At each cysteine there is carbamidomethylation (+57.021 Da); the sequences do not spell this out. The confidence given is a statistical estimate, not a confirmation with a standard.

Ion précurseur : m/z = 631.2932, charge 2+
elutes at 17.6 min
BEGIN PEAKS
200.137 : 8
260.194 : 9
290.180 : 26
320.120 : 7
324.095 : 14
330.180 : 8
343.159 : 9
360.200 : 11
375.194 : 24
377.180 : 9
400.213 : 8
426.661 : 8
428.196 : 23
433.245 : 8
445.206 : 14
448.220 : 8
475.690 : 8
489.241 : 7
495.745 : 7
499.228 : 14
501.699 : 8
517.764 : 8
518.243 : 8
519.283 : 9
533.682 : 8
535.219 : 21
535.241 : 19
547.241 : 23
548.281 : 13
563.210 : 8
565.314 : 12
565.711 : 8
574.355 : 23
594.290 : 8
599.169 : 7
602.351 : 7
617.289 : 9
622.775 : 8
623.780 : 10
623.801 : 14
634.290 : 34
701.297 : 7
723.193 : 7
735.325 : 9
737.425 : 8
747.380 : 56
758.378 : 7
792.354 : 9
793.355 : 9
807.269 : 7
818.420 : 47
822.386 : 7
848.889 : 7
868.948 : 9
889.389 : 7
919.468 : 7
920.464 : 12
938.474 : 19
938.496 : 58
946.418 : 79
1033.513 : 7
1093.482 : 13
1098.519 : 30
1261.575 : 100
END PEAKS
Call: YCSNYSGAVIK - fairly high, 90%
Modified residues: only the fixed ones | Bonds covered: 5 of 10 | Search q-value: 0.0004 | Order taken from the database: S3-N4, S6-V9, I10-K11
Ion assignments:
y2 260.19
b2 324.10
y6 574.36
precursor-NH3 2+ 622.78
y7 737.43
y9 938.50
y10 1098.52

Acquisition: Proteolysis was carried out with trypsin.